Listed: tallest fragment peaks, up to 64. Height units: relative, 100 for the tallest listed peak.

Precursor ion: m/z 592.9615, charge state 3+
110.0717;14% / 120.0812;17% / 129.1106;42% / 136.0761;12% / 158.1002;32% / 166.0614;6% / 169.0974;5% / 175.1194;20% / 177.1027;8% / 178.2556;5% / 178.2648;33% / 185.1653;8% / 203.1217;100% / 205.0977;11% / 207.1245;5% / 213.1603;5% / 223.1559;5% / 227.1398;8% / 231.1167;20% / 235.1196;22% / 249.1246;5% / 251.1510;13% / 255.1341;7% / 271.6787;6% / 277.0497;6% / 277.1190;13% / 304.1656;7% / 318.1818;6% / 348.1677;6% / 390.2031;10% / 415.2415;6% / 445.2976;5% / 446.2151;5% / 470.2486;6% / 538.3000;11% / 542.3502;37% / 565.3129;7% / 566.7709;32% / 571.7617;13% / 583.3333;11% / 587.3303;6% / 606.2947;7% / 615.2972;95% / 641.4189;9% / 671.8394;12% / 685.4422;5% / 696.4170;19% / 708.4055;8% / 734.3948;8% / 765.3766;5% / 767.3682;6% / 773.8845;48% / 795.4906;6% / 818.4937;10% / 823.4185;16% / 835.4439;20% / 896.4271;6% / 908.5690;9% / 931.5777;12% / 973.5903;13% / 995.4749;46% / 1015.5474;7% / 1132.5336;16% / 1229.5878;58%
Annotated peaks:
175.1194 y(1) +R
587.3303 y(5)
734.3948 y(6) +F
835.4439 y(7) +T
995.4749 y(8) +C(cam)
1132.5336 y(9) +H
566.7709 y(9)++
1229.5878 y(10) +P
615.2972 y(10)++
671.8394 y(11)++ +L
773.8845 y(13)++ +GF
823.4185 y(14)++ +V
231.1167 b(2) +MV
606.2947 y(10)-H2O++
765.3766 y(13)-NH3++
203.1217 a(2)
177.1027 internal-GF-CO
205.0977 internal-GF
207.1245 internal-PH-CO
235.1196 internal-PH
249.1246 internal-TF
304.1656 internal-VGF
318.1818 internal-GFL
110.0717 imm(H)
120.0812 imm(F)
Best hit: MVGFLPHC(cam)TFNLNAR, secure, 99%
Formula: C79H121N23O20S2; Intensity explained: 58%; Protein's organism: Rhizobium etli; Precursor neutral mass: 1775.863 Da

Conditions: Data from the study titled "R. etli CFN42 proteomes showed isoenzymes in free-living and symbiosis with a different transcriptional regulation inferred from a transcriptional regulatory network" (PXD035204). The sample analysed here came from Rhizobium etli CFN 42. Sample conditions: strain: CFN42; material: free-living cells; setting: free-living culture; time: 6 h growth; medium: minimal medium with ammonium chloride and succinate. The digest was prepared with trypsin. MS instrument: LTQ | fragmentation: HCD.